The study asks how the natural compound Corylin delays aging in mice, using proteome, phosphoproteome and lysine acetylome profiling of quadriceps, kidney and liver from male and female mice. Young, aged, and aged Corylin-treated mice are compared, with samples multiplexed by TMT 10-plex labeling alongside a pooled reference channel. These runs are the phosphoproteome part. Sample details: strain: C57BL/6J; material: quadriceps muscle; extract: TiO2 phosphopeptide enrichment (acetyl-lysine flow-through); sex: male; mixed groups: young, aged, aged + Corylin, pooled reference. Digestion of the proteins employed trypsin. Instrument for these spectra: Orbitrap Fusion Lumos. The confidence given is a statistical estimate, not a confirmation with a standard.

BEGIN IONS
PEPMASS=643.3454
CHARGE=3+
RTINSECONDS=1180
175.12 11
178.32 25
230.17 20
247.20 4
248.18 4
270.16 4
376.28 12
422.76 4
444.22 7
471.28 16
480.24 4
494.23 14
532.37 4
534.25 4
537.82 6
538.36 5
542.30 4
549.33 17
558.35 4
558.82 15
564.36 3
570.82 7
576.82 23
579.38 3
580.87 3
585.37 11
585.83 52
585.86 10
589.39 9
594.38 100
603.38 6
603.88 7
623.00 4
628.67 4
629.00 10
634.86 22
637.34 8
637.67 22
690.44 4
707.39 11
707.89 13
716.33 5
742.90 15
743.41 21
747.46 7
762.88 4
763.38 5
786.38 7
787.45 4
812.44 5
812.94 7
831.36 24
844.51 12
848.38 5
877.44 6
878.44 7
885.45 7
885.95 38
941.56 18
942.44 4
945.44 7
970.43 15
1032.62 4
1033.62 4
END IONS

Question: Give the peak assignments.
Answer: 376.28: y1 +K[+229.1629]; 532.37: y3 +GV; 589.39: y4 +G; 690.44: y5 +T; 747.46: y6 +G; 844.51: y7 +P; 422.76: y7 2+; 941.56: y8 +P; 471.28: y8 2+; 549.33: y9 2+ +R; 707.39: y12 2+ +SND; 742.90: y13 2+ +A; 444.22: b4; 716.33: b7 +ASN; 831.36: b8 +D; 494.23: b9 2+ +R; 812.44: y14-NH3 2+; 970.43: b9-NH3; 534.25: b10-NH3 2+; 637.34: prec-H2O 3+; 637.67: prec-NH3 3+; 230.17: intact tag; 707.89: y12 2+ isotope; 743.41: y13 2+ isotope; 812.94: y14-NH3 2+ isotope

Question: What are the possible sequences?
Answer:
- [+42.0106]-SGTRASNDRPPGTGGVK[+229.1629] (confidence 0.99)